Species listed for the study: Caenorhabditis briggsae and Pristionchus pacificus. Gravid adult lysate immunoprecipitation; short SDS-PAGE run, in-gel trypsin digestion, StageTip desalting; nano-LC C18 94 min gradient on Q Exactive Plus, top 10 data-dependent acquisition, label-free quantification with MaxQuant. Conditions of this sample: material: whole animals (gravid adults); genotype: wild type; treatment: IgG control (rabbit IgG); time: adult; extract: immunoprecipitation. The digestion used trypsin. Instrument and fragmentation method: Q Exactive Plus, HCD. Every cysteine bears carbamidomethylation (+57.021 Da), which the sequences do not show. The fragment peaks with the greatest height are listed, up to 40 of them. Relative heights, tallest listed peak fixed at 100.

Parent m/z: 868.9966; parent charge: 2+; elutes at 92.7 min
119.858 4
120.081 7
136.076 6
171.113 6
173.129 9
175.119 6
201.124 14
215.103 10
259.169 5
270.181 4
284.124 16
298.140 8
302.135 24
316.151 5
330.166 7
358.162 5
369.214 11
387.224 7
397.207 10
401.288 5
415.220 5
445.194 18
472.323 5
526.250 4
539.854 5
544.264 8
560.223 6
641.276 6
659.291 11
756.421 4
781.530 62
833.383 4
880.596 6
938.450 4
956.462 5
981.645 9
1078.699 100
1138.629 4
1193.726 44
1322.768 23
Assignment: VDSLEDPTVPVLAILR
Confidence: 0.99
Could also be: none
Modified residues: none | Molecular formula: C78H133N19O25 | Share of listed intensity explained: 88% | Bond coverage: 11 of 15 | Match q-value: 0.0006 | Protein's organism: Pristionchus pacificus | Measured neutral mass: 1735.979 Da
Annotation:
ion	m/z
internal SL-CO	173.13
y1	175.12
internal SL	201.12
b2	215.10
b3-H2O	284.12
internal DSL-H2O	298.14
b3	302.14
internal DSL	316.15
internal SLE	330.17
internal LED	358.16
a4	387.22
b4-H2O	397.21
y3	401.29
b4	415.22
internal DSLE	445.19
y4	472.32
b5-H2O	526.25
y10^2	539.85
b5	544.26
b6-H2O	641.28
b6	659.29
y7	781.53
y8	880.60
b9-H2O	938.45
b9	956.46
y9	981.65
y10	1078.70
y11	1193.73
y12	1322.77